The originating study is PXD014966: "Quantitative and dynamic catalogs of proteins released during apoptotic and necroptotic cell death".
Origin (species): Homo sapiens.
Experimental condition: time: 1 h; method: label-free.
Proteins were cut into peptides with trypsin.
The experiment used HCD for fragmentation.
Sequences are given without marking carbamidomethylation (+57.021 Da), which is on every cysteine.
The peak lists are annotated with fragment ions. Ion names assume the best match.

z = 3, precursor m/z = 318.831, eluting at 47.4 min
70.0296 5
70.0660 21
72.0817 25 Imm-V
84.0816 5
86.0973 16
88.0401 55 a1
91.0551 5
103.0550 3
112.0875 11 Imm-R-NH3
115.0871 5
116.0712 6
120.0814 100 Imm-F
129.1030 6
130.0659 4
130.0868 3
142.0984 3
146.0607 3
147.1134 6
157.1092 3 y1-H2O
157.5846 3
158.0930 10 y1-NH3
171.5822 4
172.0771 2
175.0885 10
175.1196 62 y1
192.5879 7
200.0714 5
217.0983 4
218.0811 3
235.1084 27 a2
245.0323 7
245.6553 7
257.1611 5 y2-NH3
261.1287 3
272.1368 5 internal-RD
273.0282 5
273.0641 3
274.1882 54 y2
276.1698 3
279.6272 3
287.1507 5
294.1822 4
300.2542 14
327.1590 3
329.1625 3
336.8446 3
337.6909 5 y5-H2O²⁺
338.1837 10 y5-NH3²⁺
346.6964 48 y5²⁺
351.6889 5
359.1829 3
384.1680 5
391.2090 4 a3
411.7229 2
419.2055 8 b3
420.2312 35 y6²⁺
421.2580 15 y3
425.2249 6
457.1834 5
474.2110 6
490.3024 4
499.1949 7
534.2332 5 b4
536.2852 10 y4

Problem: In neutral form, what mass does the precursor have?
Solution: Computed: 953.471 Da. Method: (m/z − 1.00728) × 3.

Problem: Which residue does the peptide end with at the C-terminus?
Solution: That is arginine (R).

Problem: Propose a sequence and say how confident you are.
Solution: DFRDFVR
Conf.: secure

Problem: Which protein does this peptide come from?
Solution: Inactive C-alpha-formylglycine-generating enzyme 2 (SUMF2, Q8NBJ7), residues 73 to 79.

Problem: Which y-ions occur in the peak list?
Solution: y1, y2, y3, y4, y5 and y6.

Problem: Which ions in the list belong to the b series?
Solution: b3 and b4.